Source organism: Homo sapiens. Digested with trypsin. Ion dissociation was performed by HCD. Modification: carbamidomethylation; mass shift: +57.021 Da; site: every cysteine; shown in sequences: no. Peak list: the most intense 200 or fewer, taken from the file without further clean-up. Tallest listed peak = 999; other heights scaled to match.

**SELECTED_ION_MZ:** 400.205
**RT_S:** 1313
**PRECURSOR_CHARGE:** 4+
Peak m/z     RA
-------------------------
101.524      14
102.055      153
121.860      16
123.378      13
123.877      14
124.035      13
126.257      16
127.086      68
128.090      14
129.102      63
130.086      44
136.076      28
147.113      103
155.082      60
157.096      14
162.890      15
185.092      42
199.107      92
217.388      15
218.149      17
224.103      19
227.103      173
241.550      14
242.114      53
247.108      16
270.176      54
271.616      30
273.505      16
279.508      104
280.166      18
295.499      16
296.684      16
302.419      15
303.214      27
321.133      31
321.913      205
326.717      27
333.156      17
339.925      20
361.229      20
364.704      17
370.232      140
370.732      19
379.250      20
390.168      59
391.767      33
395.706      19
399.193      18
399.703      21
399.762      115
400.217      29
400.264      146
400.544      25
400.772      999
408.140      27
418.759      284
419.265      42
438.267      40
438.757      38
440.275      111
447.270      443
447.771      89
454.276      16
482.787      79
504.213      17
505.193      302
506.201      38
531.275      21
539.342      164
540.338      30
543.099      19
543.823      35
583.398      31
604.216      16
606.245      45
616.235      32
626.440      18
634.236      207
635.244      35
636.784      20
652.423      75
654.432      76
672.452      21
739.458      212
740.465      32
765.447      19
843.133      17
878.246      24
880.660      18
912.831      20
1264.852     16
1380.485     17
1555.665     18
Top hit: PEYDEAGPSIVHRK
ID confidence: very strong
Molecular formula: C70H108N20O23
Calculated mass: 1596.7896 Da
Share of listed intensity explained: 60%
Bond coverage: 12 of 13
Precursor neutral mass: 1596.791 Da
Order taken from the database: P1-E2
Identified fragments: 447.27 (y8^2+), 505.19 (b4), 418.76 (y7^2+), 739.46 (y6), 634.24 (b5), 227.10 (b2), 539.34 (y4), 102.06 (immonium E), 370.23 (y6^2+), 440.28 (y3), 279.51 (y7^3+), 147.11 (y1), 199.11 (a2), 447.77 (y8^2+ iso1), 482.79 (y9^2+), 652.42 (y5), 127.09 (int(GP-28)), 129.10 (y1-18), 155.08 (int(GP)), 390.17 (b3), 270.18 (y4^2+), 242.11 (int(GPS)), 606.25 (a5), 130.09 (y1-17), 419.27 (y7^2+ iso1), 185.09 (int(PS)), 438.27 (y8-18^2+), 506.20 (b4 iso1), 438.76 (y8-17^2+), 635.24 (b5 iso1), 740.47 (y6 iso1), 136.08 (immonium Y), 326.72 (y5^2+), 303.21 (y2), 408.14 (int(EYD)), 361.23 (y6-18^2+), 370.73 (y6^2+ iso1), 224.10 (int(GPS-18)), 395.71 (p-18^4+), 218.15 (y5^3+), 157.10 (int(PS-28)), 128.09 (int(GP-28) iso1)